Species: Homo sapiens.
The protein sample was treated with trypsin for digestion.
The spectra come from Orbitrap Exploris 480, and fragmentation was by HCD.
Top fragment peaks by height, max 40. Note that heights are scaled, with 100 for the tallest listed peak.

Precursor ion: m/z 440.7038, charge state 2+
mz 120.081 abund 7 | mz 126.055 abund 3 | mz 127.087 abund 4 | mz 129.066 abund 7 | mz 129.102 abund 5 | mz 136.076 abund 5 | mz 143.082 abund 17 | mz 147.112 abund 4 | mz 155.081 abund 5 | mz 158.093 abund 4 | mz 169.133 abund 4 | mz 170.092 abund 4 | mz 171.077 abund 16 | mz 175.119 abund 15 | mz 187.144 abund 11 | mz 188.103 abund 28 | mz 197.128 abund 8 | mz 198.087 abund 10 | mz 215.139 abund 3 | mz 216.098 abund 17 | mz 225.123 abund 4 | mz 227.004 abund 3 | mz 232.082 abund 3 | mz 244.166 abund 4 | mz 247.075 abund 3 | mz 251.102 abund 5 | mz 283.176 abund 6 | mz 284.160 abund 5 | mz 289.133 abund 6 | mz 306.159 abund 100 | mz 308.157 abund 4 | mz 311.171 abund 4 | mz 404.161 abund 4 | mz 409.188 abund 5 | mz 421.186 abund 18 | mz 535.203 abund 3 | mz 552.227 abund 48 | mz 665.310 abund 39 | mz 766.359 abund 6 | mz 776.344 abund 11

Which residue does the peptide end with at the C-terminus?
R, arginine.

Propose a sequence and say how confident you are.
NTLMDMR
Confidence: high

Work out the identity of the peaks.
y1-NH3 158.093 | y1 175.119 | internal TL-CO 187.144 | a2 188.103 | internal TL-H2O 197.128 | b2-H2O 198.087 | internal TL 215.139 | b2 216.098 | internal MD 247.075 | y2-NH3 289.133 | y2 306.159 | b3-H2O 311.171 | y3-NH3 404.161 | y3 421.186 | y4-NH3 535.203 | y4 552.227 | y5 665.310 | y6 766.359